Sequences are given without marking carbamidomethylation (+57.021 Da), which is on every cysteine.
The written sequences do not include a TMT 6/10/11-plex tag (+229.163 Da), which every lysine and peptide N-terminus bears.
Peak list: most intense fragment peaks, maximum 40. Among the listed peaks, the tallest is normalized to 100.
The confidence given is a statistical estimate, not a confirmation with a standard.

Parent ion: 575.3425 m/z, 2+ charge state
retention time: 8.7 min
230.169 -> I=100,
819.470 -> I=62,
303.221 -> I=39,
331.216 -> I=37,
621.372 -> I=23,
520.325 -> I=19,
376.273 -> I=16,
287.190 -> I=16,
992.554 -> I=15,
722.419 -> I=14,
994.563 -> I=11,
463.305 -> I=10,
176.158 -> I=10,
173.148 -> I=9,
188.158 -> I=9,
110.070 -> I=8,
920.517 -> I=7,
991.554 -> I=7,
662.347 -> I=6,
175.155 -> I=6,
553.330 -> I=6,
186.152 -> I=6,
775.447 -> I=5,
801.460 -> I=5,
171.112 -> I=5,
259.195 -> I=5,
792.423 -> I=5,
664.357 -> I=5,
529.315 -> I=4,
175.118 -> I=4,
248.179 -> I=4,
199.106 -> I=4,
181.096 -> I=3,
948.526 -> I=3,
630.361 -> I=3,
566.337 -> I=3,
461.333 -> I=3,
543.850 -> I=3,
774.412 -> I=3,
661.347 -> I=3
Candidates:
1. TPTTGSK | 99%
PTMs: only the fixed ones
Calculated monoisotopic mass: 1148.6807 Da
Bonds covered: 6 of 6
Precursor neutral mass: 1148.670 Da
Fragment annotation: 376.273 [y1], 463.305 [y2], 520.325 [y3], 621.372 [y4], 722.419 [y5], 819.470 [y6], 331.216 [b1], 529.315 [b3], 630.361 [b4], 774.412 [b6], 801.460 [y6-H2O], 303.221 [a1], 566.337 [precursor-H2O²⁺], 171.112 [int(PT-CO)], 181.096 [int(PT-H2O)], 199.106 [int(PT)], 230.169 [tag ion]

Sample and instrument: They suggest casein labelled with tandem mass tags (TMT) and measured in four runs, possibly as a method or standard test. The digest was prepared with trypsin. Peptide fragmentation: HCD.